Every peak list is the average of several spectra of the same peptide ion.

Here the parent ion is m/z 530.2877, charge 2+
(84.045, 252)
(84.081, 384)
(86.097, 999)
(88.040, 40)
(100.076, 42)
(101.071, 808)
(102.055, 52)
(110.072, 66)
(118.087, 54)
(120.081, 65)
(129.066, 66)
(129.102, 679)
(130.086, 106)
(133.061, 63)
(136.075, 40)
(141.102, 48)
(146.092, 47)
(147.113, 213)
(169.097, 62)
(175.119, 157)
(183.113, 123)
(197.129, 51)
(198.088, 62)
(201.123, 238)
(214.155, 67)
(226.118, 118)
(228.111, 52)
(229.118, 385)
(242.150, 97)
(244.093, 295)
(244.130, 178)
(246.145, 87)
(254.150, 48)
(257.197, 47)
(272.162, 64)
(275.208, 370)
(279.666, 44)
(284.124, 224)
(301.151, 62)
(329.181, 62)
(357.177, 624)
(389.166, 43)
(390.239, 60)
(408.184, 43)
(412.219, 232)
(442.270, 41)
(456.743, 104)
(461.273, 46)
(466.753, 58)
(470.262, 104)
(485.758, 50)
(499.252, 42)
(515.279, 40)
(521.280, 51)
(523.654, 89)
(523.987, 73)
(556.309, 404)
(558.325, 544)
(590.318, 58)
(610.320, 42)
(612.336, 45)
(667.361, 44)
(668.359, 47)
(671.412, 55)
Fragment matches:
y1+ +K 147.113
y2+ +K 275.208
y3+ +D 390.239
y4+ +A 461.273
y5+ +P 558.325
y5++ 279.666
y6+ +L 671.412
b3+ +L[Dioxidation]DQ 389.166
y1-H2O+ 129.102
y1-NH3+ 130.086
y2-H2O+ 257.197
a1+ 118.087
parent-H2O++ 521.280
int. PAD 284.124
int. DQL 357.177
int. PADK 412.219
Imm-Q-NH3 84.045
Imm-K-NH3 84.081
Imm-L/I 86.097
Imm-D 88.040
Imm-Q 101.071
Sequence: L[Dioxidation]DQLPADKK (99%)
Chemical formula: C45H78N12O17 | Species: Escherichia coli | Stretches of unproven order: L1-Q3

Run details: The sample originates from Escherichia coli. These are HCD spectra.